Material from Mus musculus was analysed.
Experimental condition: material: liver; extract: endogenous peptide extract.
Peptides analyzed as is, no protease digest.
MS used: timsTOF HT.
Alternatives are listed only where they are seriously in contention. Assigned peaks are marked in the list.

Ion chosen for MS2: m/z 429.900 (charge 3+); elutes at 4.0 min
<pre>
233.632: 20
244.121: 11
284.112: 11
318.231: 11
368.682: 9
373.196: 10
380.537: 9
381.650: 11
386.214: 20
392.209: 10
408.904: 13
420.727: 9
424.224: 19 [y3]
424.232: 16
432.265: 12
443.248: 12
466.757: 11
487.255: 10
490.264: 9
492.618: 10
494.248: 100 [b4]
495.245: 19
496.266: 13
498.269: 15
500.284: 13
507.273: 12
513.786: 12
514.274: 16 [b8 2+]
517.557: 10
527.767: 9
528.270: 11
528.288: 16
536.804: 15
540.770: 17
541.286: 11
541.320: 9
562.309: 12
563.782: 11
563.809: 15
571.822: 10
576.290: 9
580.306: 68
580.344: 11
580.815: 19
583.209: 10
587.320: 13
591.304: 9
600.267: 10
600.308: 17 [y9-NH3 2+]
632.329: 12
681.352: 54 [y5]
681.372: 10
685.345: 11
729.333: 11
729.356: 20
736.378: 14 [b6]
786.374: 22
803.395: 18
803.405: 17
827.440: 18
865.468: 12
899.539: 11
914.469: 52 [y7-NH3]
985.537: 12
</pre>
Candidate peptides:
* AREHIEKYKN, firm
Chemical formula: C56H90N18O17
Intensity explained: 26%
Backbone bonds with an ion: 5 of 9
From protein: Medium-chain specific acyl-CoA dehydrogenase, mitochondrial (Acadm, P45952)
Neutral mass: 1286.678 Da